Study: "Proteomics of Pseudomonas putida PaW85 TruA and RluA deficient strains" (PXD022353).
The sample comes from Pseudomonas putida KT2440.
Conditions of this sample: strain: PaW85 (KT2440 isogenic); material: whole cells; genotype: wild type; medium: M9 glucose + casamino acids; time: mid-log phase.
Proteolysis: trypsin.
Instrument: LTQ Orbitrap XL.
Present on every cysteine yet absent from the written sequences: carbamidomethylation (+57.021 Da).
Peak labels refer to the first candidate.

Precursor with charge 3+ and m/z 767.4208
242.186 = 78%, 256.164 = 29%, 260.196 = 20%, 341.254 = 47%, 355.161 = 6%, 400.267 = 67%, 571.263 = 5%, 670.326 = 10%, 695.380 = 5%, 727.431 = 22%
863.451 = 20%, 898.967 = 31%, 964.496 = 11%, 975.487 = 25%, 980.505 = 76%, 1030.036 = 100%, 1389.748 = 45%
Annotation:
- y2, 260.20
- y6, 727.43
- y12, 1389.75
- y12(2+), 695.38
- y16(2+), 863.45
- y17(2+), 898.97
- y18(2+), 980.51
- y19(2+), 1030.04
- b2, 242.19
- b3, 341.25
- b18(2+), 964.50
- int. PQE, 355.16
Rank 1: LKVYAGAAHPHTAQQPQELKI, fairly confident
Formula: C104H166N30O29
Mass error: -1.4 ppm
Explained intensity: 77%
Bond coverage: 8 of 20
Protein: Large ribosomal subunit protein uL13 (rplM, Q88N97)
Protein's organism: Pseudomonas putida
Neutral mass: 2299.241 Da